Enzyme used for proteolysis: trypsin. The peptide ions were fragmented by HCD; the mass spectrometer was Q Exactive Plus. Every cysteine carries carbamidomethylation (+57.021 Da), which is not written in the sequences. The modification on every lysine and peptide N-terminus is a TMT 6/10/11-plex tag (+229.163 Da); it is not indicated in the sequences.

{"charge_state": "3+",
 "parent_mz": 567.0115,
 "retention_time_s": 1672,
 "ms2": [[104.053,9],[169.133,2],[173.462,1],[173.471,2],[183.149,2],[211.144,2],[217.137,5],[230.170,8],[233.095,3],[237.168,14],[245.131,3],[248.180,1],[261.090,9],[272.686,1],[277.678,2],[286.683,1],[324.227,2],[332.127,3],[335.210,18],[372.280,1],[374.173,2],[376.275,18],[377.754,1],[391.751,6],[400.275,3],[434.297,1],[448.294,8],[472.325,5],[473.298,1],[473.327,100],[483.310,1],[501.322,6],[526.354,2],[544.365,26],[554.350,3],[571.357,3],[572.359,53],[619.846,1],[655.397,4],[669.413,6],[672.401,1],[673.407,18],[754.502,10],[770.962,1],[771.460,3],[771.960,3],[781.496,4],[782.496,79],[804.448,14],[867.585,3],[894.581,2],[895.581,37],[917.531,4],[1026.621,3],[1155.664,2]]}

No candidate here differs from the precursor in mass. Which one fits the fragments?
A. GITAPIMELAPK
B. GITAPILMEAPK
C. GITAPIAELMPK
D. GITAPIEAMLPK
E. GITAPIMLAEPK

It is B, GITAPILMEAPK. Compare the matched b and y ions: 12 for A, 16 for B, 9 for C, 9 for D and 11 for E.

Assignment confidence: 99%
Fragment ions: y1 = 376.28, y2 = 473.33, y2(2+) = 237.17, y3 = 544.37, y3(2+) = 272.69, y4 = 673.41, y5 = 804.45, y6 = 917.53, b2 = 400.28, b3 = 501.32, b4 = 572.36, b5 = 669.41, b6 = 782.50, b7 = 895.58, b8 = 1026.62, b9 = 1155.66, y3-H2O = 526.35, y4-H2O = 655.40, b3-H2O = 483.31, b4-H2O = 554.35, a2 = 372.28, a6 = 754.50, a7 = 867.59, int(PI-CO) = 183.15, int(PI) = 211.14, int(LM-CO) = 217.14, int(ME-CO) = 233.10, int(LM) = 245.13, int(ME) = 261.09, int(PIL) = 324.23, int(MEA) = 332.13, int(LME) = 374.17, immonium M = 104.05, cleaved tag = 230.17